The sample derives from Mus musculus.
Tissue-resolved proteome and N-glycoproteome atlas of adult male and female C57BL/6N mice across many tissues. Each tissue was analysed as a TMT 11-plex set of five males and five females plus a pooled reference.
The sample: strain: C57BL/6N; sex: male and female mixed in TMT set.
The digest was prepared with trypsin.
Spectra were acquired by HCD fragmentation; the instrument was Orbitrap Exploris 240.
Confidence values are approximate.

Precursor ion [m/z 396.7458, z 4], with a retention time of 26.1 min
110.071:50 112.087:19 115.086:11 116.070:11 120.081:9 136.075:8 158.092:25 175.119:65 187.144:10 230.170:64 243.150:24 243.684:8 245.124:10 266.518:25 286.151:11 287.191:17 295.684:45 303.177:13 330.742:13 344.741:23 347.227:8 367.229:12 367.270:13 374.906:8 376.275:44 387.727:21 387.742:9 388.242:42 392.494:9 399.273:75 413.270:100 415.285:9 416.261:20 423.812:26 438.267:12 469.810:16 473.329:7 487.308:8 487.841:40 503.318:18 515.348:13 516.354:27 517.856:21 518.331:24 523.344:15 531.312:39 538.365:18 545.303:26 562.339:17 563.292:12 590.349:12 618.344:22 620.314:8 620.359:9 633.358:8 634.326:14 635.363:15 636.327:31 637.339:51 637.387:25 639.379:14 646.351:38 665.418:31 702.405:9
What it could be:
1. [+229.1629]-K[+229.1629]THLTELQR (99%)
Formula: C64[13C]8H124N18[15N]2O19
Calculated monoisotopic mass: 1582.9561 Da
Cleavages seen: 7 of 8
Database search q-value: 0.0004
Measured neutral mass: 1582.954 Da
What each peak is:
110.071 Imm-H
112.087 Imm-R-NH3
158.092 y1-NH3
175.119 y1
230.170 intact tag
286.151 y2-NH3
303.177 y2
344.741 b2^2+
347.227 b5^3+
413.270 b3^2+
416.261 y3
469.810 b4^2+
545.303 y4
646.351 y5